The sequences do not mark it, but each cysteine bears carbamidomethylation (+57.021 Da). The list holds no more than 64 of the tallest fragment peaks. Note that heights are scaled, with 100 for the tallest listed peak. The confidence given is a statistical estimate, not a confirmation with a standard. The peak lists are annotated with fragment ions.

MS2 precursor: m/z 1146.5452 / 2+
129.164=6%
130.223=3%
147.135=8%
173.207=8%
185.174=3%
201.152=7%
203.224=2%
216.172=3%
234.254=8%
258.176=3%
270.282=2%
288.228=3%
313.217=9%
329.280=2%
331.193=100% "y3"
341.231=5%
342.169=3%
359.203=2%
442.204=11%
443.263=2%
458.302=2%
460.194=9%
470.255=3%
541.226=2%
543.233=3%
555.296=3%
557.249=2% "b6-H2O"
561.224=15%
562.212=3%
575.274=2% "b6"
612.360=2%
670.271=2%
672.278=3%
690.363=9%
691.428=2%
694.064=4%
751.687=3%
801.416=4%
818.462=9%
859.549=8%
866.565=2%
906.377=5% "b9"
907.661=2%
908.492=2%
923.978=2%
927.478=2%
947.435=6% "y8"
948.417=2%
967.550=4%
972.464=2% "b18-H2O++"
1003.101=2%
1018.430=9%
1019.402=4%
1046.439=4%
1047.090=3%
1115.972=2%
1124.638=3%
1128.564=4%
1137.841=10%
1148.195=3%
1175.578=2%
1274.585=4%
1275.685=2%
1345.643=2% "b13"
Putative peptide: TVSASESEDRLVAEQETEPSK (60%); or something else (40%)

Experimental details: For these spectra the fragmentation method was HCD. Source: synthetic peptides.